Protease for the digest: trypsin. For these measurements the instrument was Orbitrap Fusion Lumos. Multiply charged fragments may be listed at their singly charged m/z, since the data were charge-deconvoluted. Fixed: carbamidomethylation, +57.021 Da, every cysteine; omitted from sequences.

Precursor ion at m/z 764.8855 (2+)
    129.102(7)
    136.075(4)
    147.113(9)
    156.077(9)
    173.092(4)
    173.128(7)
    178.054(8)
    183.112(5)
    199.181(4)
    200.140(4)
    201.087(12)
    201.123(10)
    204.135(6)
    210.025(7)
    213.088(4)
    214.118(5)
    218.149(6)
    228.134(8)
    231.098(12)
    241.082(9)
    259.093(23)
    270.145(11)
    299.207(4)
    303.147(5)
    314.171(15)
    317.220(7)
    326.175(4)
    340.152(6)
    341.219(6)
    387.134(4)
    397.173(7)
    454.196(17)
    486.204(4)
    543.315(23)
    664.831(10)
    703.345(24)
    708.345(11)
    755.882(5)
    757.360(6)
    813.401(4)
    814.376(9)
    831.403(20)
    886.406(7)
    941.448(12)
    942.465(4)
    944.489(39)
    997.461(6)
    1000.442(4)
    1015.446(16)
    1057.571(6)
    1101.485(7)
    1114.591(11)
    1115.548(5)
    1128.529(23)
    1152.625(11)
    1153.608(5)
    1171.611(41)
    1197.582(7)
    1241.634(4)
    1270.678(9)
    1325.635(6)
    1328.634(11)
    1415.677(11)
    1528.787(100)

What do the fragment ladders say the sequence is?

Given a precursor m/z of 764.8855 and a charge of 2+, the neutral mass equals 1527.756 Da.

y ladder as read from the C-terminus, with water plus a proton (19.018) as the base:
y1 147.113: +128.095 = K
y2 218.149: +71.036 = A
y3 317.220: +99.071 = V
y5 543.315: +226.095 = a gap that could be E + P
y6 703.345: +160.030 = C(+57.02)
y7 831.403: +128.058 = Q
y8 944.489: +113.086 = L/I
y9 1057.571: +113.082 = L/I
y10 1114.591: +57.020 = G
y11 1171.611: +57.020 = G
y12 1270.678: +99.067 = V
From: last y ion; to: whole peptide (MH+); difference: 258.09 = tentatively E + E

Putting the steps together: <258.09>VGGLLQC<226.095>VAK. This is not a full sequence. Mass does not tell L from I, so L stands for either.

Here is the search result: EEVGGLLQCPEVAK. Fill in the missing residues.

EE accounts for the 258.09 gap (calc. 258.085).
PE accounts for the 226.095 gap (calc. 226.095).
The peptide's calculated mass is 1527.760 Da.

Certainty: 99%
Assignments: 1171.611 (y11), 944.489 (y8), 703.345 (y6), 259.093 (b2), 543.315 (y5), 831.403 (y7), 454.196 (b5-H2O), 231.098 (a2), 1114.591 (y10), 201.123 (y2-NH3), 814.376 (y7-NH3), 1270.678 (y12), 147.113 (y1), 241.082 (b2-H2O), 228.134 (internal-GGL), 129.102 (y1-H2O), 317.220 (y3), 397.173 (b4-H2O), 1057.571 (y9), 218.149 (y2), 340.152 (b3-H2O), 341.219 (internal-GGLL), 214.118 (internal-VGG), 1153.608 (y11-H2O), 755.882 (parent-H2O++), 813.401 (y7-H2O), 299.207 (y3-H2O), 387.134 (internal-CPE), 486.204 (internal-CPEV), 200.140 (y2-H2O)